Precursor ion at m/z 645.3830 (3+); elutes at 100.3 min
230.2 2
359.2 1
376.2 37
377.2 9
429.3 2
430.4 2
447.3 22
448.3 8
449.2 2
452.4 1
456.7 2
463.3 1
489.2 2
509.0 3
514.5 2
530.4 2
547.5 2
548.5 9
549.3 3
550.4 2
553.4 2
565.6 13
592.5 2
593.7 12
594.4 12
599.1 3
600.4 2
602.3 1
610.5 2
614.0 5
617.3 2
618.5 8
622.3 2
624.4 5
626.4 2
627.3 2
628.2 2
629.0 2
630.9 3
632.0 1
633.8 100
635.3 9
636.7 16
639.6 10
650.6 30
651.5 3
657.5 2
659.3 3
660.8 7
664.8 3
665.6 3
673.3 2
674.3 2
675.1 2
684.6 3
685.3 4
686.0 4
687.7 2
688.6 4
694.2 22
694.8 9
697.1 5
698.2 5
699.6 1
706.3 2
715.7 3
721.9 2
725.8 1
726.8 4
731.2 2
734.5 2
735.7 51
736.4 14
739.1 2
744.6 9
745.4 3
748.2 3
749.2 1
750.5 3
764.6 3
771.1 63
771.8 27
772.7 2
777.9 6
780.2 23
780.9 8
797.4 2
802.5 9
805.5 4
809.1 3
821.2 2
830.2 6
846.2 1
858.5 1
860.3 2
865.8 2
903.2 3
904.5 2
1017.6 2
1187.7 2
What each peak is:
771.1  b14-18^2
735.7  b13-18^2
376.2  y1
650.6  b11^2
780.2  b14^2
447.3  y2
694.2  b12^2
565.6  b9^2
593.7  b10^2
639.6  parent-18^3
802.5  y14^2
635.3  y4
377.2  y1 isotope
744.6  b13^2
548.5  y3
448.3  y2 isotope
805.5  y6
549.3  y3 isotope
617.3  y4-18
Best hit: [+229.1629]-TSSQNGVLLGISTAK[+229.1629]
Confidence: confident
Alternative assignments: none
PTMs: a TMT 6/10/11-plex tag on the N-terminus and a TMT 6/10/11-plex tag on K15 | Elemental formula: C78[13C]8H150N20[15N]2O27 | Mass error: +1.1 ppm | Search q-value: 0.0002 | Measured neutral mass: 1933.127 Da

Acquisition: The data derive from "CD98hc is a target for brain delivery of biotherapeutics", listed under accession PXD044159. This sample is of Homo sapiens origin. Proteolysis: trypsin. Data were collected with CID fragmentation on Orbitrap Fusion. MS2 resolution: low (0.5 m/z tolerance).